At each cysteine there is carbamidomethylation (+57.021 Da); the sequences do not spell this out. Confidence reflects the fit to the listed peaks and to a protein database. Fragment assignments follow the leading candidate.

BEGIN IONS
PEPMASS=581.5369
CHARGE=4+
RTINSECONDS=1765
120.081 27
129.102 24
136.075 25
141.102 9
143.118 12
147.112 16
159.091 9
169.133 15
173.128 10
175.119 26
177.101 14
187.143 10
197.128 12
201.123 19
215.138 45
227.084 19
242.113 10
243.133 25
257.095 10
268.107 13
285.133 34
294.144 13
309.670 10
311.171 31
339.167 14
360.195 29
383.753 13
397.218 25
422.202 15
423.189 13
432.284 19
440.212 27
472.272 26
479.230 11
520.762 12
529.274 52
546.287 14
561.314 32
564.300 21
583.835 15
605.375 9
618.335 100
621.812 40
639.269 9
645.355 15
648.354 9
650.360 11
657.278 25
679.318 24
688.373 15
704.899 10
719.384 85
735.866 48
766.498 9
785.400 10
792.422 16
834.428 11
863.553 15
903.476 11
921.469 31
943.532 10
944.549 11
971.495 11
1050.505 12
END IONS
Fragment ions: 175.119 [y_1], 688.373 [y_8], 971.495 [y_11], 564.300 [y_12^2], 621.812 [y_13^2], 679.318 [y_14^2], 735.866 [y_15^2], 785.400 [y_16^2], 285.133 [b_2], 657.278 [b_6], 639.269 [b_6-18], 242.113 [internal-PGS], 120.081 [imm F]
Likeliest peptide: FHPGSMPVIDDRPADAGSGAGLR [very likely, 90%]
Modified residues: none
Monoisotopic mass: 2322.1175 Da
Error: +0.4 ppm
Cleavages seen: 10 of 22
Protein's organism: Homo sapiens

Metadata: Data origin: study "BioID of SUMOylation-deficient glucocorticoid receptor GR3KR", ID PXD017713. Sample: Homo sapiens. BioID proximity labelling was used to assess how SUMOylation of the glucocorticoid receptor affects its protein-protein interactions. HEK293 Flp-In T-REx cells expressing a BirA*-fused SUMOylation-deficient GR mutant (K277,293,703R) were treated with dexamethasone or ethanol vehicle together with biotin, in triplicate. Experimental condition: strain: Flp-In 293 T-REx; material: cells; genotype: BirA*-GR3KR SUMOylation-deficient glucocorticoid receptor (K277,293,703R), tetracycline-inducible; treatment: dexamethasone; time: 6 h; extract: Strep-Tactin biotin pull-down. Digestion enzyme: trypsin. These are HCD spectra acquired on LTQ Orbitrap Elite.